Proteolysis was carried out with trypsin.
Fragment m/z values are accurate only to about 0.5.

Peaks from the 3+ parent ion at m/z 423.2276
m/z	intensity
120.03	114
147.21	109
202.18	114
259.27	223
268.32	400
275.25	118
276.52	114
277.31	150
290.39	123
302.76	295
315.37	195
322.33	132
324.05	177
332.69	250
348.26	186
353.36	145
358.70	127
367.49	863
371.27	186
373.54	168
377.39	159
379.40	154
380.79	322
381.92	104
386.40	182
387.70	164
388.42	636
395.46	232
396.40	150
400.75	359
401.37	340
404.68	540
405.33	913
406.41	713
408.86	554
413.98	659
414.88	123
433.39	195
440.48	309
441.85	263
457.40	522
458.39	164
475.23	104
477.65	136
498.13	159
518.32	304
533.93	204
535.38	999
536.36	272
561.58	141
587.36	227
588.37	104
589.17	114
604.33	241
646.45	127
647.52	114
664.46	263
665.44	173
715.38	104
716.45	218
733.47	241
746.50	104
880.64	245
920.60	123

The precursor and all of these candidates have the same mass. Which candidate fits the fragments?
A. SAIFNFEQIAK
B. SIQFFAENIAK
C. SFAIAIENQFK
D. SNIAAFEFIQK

It is D, SNIAAFEFIQK. b and y ion matches: 2 for A, 3 for B, 5 for C and 18 for D.

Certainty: almost certain, 99%
Ion assignments: y1 at 147.21 | b2 at 202.18 | y4^2 at 268.32 | y2 at 275.25 | b6^2 at 302.76 | b3 at 315.37 | b7^2 at 367.49 | b4 at 386.40 | y3 at 388.42 | y7^2 at 441.85 | b5 at 457.40 | b5 iso1 at 458.39 | y8^2 at 477.65 | y9^2 at 533.93 | y4 at 535.38 | y4 iso1 at 536.36 | b10^2 at 561.58 | b6 at 604.33 | y5 at 664.46 | b7 at 733.47